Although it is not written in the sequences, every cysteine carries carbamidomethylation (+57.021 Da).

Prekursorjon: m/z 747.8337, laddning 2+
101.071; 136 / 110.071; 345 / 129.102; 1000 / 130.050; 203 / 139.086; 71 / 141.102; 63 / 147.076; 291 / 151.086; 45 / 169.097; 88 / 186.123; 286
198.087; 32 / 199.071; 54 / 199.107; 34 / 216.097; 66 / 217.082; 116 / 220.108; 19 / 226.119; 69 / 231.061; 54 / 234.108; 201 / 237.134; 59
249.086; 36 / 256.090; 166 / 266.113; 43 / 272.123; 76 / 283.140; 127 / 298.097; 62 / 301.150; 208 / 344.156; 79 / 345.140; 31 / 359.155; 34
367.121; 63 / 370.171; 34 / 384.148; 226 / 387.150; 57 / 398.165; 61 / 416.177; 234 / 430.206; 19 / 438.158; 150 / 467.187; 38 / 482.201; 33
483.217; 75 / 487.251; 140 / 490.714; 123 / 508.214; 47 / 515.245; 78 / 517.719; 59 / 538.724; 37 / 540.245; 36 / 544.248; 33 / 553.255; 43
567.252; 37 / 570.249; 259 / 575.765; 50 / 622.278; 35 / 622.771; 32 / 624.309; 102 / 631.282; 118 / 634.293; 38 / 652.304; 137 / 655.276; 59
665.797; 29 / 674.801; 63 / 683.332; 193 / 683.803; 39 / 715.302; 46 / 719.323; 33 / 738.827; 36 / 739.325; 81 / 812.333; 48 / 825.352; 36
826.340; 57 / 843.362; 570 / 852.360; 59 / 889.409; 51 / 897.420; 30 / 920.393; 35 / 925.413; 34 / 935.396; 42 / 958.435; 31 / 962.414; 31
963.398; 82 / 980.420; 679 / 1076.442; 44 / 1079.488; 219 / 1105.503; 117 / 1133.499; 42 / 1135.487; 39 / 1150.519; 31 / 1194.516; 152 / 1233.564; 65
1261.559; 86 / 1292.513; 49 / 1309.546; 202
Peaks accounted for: nothing assigned
Candidates, best first: no reliable match
Neutral mass: 1493.653 Da

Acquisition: organism=Mus musculus. Sample details: strain: CD1; material: plasma; extract: heparin-bound fraction; health: normal pancreas. The digestion used trypsin. Acquisition instrument: Q Exactive.